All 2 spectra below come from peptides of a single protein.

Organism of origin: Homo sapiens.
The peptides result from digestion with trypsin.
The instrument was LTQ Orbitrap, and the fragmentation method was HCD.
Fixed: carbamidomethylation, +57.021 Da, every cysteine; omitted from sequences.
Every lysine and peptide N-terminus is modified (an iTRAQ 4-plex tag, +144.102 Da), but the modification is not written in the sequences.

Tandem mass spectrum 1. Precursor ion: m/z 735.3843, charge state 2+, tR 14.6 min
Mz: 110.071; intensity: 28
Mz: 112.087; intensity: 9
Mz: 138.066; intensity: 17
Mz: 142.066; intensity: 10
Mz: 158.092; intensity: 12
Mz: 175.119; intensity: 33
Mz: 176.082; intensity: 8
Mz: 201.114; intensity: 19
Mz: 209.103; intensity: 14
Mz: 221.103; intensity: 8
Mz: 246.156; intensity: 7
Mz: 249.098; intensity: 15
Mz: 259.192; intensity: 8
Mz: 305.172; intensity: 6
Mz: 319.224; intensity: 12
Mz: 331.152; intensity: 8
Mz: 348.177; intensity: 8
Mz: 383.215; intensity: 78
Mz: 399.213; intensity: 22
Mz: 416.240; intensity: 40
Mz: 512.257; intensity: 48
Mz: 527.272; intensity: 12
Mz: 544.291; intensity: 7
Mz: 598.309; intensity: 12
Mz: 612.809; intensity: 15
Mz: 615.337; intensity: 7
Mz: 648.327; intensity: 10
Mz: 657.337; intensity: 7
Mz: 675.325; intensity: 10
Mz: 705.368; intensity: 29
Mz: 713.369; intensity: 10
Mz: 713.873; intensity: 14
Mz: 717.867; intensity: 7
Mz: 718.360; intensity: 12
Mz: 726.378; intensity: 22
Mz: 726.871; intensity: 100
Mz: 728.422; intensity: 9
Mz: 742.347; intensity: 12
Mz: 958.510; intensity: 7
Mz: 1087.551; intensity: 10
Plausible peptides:
1. RDQALTEEHAR 0.99
Peak labels:
Mz: 110.071; intensity: 28; id: H immonium
Mz: 112.087; intensity: 9; id: R-NH3 immonium
Mz: 138.066; intensity: 17; id: n/a
Mz: 142.066; intensity: 10; id: n/a
Mz: 158.092; intensity: 12; id: y1-NH3
Mz: 175.119; intensity: 33; id: y1
Mz: 176.082; intensity: 8; id: n/a
Mz: 201.114; intensity: 19; id: n/a
Mz: 209.103; intensity: 14; id: HA internal
Mz: 221.103; intensity: 8; id: n/a
Mz: 246.156; intensity: 7; id: y2
Mz: 249.098; intensity: 15; id: n/a
Mz: 259.192; intensity: 8; id: n/a
Mz: 305.172; intensity: 6; id: n/a
Mz: 319.224; intensity: 12; id: n/a
Mz: 331.152; intensity: 8; id: n/a
Mz: 348.177; intensity: 8; id: n/a
Mz: 383.215; intensity: 78; id: y3
Mz: 399.213; intensity: 22; id: b2-NH3
Mz: 416.240; intensity: 40; id: b2
Mz: 512.257; intensity: 48; id: y4
Mz: 527.272; intensity: 12; id: b3-NH3
Mz: 544.291; intensity: 7; id: b3
Mz: 598.309; intensity: 12; id: b4-NH3
Mz: 612.809; intensity: 15; id: b9²⁺
Mz: 615.337; intensity: 7; id: b4
Mz: 648.327; intensity: 10; id: b10²⁺
Mz: 657.337; intensity: 7; id: n/a
Mz: 675.325; intensity: 10; id: n/a
Mz: 705.368; intensity: 29; id: n/a
Mz: 713.369; intensity: 10; id: n/a
Mz: 713.873; intensity: 14; id: n/a
Mz: 717.867; intensity: 7; id: n/a
Mz: 718.360; intensity: 12; id: n/a
Mz: 726.378; intensity: 22; id: precursor-H2O²⁺
Mz: 726.871; intensity: 100; id: precursor-NH3²⁺
Mz: 728.422; intensity: 9; id: b5
Mz: 742.347; intensity: 12; id: y6
Mz: 958.510; intensity: 7; id: b7
Mz: 1087.551; intensity: 10; id: b8

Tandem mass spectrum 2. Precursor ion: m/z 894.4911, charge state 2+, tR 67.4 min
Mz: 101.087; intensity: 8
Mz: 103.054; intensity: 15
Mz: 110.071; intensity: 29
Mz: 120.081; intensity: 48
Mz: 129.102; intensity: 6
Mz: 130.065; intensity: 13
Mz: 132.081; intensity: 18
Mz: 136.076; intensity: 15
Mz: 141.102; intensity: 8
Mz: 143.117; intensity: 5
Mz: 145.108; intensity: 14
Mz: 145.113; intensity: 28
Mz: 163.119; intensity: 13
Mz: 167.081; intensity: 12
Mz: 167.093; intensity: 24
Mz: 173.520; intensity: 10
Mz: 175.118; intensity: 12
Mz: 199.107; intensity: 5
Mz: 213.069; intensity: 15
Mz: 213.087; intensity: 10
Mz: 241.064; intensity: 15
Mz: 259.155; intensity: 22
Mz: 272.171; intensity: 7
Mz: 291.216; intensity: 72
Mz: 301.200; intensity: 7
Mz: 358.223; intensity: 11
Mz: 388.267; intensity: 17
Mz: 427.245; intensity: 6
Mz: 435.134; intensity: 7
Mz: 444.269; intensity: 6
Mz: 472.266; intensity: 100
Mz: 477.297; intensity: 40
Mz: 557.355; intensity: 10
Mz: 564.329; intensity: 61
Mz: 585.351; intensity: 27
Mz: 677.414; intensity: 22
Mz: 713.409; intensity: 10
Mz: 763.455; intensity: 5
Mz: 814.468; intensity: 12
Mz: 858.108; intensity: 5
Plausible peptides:
1. NVNIQNFHISWK 0.99
Peak labels:
Mz: 101.087; intensity: 8; id: n/a
Mz: 103.054; intensity: 15; id: n/a
Mz: 110.071; intensity: 29; id: H immonium
Mz: 120.081; intensity: 48; id: F immonium
Mz: 129.102; intensity: 6; id: n/a
Mz: 130.065; intensity: 13; id: n/a
Mz: 132.081; intensity: 18; id: n/a
Mz: 136.076; intensity: 15; id: n/a
Mz: 141.102; intensity: 8; id: n/a
Mz: 143.117; intensity: 5; id: n/a
Mz: 145.108; intensity: 14; id: n/a
Mz: 145.113; intensity: 28; id: n/a
Mz: 163.119; intensity: 13; id: n/a
Mz: 167.081; intensity: 12; id: n/a
Mz: 167.093; intensity: 24; id: n/a
Mz: 173.520; intensity: 10; id: n/a
Mz: 175.118; intensity: 12; id: n/a
Mz: 199.107; intensity: 5; id: n/a
Mz: 213.069; intensity: 15; id: n/a
Mz: 213.087; intensity: 10; id: n/a
Mz: 241.064; intensity: 15; id: n/a
Mz: 259.155; intensity: 22; id: b1
Mz: 272.171; intensity: 7; id: n/a
Mz: 291.216; intensity: 72; id: y1
Mz: 301.200; intensity: 7; id: n/a
Mz: 358.223; intensity: 11; id: b2
Mz: 388.267; intensity: 17; id: n/a
Mz: 427.245; intensity: 6; id: n/a
Mz: 435.134; intensity: 7; id: n/a
Mz: 444.269; intensity: 6; id: a3
Mz: 472.266; intensity: 100; id: b3
Mz: 477.297; intensity: 40; id: y2
Mz: 557.355; intensity: 10; id: a4
Mz: 564.329; intensity: 61; id: y3
Mz: 585.351; intensity: 27; id: b4
Mz: 677.414; intensity: 22; id: y4
Mz: 713.409; intensity: 10; id: b5
Mz: 763.455; intensity: 5; id: n/a
Mz: 814.468; intensity: 12; id: y5
Mz: 858.108; intensity: 5; id: n/a

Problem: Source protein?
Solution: Alpha-actinin-1 (ACTN1, P12814).

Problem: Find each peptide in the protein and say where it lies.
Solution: NVNIQNFHISWK (163-174), RDQALTEEHAR (614-624).

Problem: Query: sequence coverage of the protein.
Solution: 3% coverage, from 23 of 892 residues.